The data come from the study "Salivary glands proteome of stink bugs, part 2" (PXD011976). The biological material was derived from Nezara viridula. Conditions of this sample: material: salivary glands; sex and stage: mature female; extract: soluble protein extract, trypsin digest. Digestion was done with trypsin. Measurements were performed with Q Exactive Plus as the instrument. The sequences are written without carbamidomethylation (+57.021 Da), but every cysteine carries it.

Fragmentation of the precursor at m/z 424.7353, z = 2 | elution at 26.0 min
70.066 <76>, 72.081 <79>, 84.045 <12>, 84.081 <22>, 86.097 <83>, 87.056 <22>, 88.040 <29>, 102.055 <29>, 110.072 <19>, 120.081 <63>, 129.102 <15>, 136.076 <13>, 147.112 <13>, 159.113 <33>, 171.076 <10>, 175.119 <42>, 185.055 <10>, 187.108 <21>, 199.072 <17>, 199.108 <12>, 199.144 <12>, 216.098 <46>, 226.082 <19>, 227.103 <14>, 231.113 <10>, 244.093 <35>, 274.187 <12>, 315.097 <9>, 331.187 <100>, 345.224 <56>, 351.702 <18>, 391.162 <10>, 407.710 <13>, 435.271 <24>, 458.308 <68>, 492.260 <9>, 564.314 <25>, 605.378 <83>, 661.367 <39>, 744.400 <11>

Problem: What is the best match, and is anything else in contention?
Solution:
1) NEFLAVR | 99%

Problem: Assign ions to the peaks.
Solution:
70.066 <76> [?], 72.081 <79> [imm(V)], 84.045 <12> [imm(E-H2O)], 84.081 <22> [?], 86.097 <83> [imm(L/I)], 87.056 <22> [a1], 88.040 <29> [?], 102.055 <29> [imm(E)], 110.072 <19> [?], 120.081 <63> [imm(F)], 129.102 <15> [?], 136.076 <13> [?], 147.112 <13> [?], 159.113 <33> [?], 171.076 <10> [?], 175.119 <42> [y1], 185.055 <10> [?], 187.108 <21> [?], 199.072 <17> [?], 199.108 <12> [?], 199.144 <12> [?], 216.098 <46> [a2], 226.082 <19> [b2-H2O], 227.103 <14> [?], 231.113 <10> [?], 244.093 <35> [b2], 274.187 <12> [y2], 315.097 <9> [?], 331.187 <100> [?], 345.224 <56> [y3], 351.702 <18> [?], 391.162 <10> [b3], 407.710 <13> [?], 435.271 <24> [?], 458.308 <68> [y4], 492.260 <9> [?], 564.314 <25> [?], 605.378 <83> [y5], 661.367 <39> [?], 744.400 <11> [?]

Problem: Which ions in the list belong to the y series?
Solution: y1, y2, y3, y4 and y5.